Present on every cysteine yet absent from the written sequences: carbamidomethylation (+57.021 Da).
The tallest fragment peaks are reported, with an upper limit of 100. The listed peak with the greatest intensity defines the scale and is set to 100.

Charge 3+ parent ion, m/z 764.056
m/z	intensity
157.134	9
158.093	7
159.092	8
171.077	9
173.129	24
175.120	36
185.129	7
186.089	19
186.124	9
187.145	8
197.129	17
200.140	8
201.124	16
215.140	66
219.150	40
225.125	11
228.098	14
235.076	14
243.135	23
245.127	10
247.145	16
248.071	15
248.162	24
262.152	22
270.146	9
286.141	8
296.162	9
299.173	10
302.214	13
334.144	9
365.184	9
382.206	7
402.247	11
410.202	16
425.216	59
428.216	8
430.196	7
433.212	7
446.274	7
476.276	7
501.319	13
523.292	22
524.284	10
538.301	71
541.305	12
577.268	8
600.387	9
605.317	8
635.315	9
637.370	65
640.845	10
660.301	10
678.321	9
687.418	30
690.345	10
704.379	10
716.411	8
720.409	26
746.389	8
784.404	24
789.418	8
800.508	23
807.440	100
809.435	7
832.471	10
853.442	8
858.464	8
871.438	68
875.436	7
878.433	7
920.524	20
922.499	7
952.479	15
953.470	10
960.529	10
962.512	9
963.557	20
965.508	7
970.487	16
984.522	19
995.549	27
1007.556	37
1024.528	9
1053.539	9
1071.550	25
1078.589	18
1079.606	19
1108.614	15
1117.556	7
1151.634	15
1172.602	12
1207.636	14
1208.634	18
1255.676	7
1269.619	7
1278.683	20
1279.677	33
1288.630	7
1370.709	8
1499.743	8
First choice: no confident match
Precursor neutral mass: 2289.146 Da

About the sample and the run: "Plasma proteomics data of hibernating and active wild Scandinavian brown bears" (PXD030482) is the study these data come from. The material is from Ursus arctos arctos. The proteins had been digested by trypsin. MS/MS on Q Exactive HF, fragmentation by HCD.